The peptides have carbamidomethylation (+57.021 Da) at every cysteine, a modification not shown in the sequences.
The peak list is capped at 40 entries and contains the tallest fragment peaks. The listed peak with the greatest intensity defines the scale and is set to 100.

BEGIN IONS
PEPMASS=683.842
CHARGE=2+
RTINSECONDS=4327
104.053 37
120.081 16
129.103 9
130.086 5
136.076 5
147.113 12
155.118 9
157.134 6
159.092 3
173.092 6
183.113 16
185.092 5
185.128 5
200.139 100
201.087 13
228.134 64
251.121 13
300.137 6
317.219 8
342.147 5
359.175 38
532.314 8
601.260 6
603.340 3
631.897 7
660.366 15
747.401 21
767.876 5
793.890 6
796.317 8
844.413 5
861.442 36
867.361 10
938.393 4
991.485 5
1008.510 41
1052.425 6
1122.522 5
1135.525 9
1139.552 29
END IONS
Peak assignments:
mz,ion
147.113,y1+
317.219,y3+
532.314,y5+
603.340,y6+
660.366,y7+
747.401,y8+
861.442,y9+
1008.510,y10+
1139.552,y11+
228.134,b2+
359.175,b3+
129.103,y1-H2O+
130.086,y1-NH3+
844.413,y9-NH3+
991.485,y10-NH3+
1122.522,y11-NH3+
342.147,b3-NH3+
200.139,a2+
104.053,imm. M
120.081,imm. F
Ranked matches:
* NLMFNSGASQGLK 0.99
Mods: none
Monoisotopic mass: 1365.6711 Da
Share of listed intensity explained: 76%
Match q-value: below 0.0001
Protein: Aminotransferase class I/classII large domain-containing protein (NEMVEDRAFT_v1g171781, A7SL40)
Residues: 83-95
Taxon: Nematostella vectensis
Neutral mass: 1365.669 Da
Residues the ladder does not order: N1-L2, S9-Q10, G11-L12

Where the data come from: Sampled organism(s): Nematostella vectensis. Peptides were generated by digestion with trypsin. The instrument was Q Exactive, and the fragmentation method was HCD.